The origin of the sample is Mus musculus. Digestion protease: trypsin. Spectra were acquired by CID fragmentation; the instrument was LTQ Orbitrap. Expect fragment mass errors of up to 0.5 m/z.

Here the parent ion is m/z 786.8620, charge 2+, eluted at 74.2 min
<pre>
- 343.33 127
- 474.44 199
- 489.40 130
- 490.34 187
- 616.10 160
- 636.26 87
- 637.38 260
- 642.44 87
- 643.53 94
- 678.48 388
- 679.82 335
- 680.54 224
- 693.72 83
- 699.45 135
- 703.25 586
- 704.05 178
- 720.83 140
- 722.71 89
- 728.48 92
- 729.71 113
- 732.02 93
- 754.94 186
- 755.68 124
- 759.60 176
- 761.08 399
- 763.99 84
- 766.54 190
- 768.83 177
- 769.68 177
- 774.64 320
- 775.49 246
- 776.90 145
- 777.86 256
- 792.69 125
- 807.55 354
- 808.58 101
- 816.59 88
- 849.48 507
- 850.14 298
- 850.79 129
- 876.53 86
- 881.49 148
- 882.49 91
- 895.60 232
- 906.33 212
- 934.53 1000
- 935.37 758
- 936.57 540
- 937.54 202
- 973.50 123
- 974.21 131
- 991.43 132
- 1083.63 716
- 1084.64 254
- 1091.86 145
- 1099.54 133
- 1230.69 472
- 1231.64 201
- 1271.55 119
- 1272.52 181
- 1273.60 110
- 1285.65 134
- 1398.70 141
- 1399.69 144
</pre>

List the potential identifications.
#1 DVGAFFEEGM(ox)WLR (prob. 99%)

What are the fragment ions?
343.33 b(4), 474.44 y(3), 490.34 b(5), 616.10 y(9)^2, 637.38 b(6), 678.48 y(5), 679.82 y(11)^2, 729.71 y(12)^2, 766.54 b(7), 777.86 precursor-18^2, 807.55 y(6), 808.58 y(6) 13C, 895.60 b(8), 934.53 b(9)-18, 935.37 b(9)-18 13C, 936.57 y(7), 937.54 y(7) 13C, 1083.63 y(8), 1084.64 y(8) 13C, 1099.54 b(10), 1230.69 y(9), 1231.64 y(9) 13C, 1285.65 b(11), 1398.70 b(12), 1399.69 b(12) 13C

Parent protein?
Contactin-associated protein-like 2 (Cntnap2, Q9CPW0), residues 1004 to 1016.

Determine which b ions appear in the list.
b4, b5, b6, b7, b8, b10, b11 and b12.

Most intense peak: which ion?
That's b(9)-18 at m/z 934.53, in other words the first 9 residues (DVGAFFEEG), charge 1+ after loss of water.

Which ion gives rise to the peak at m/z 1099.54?
That's b(10) at m/z 1099.54, in other words the first 10 residues (DVGAFFEEGM), charge 1+.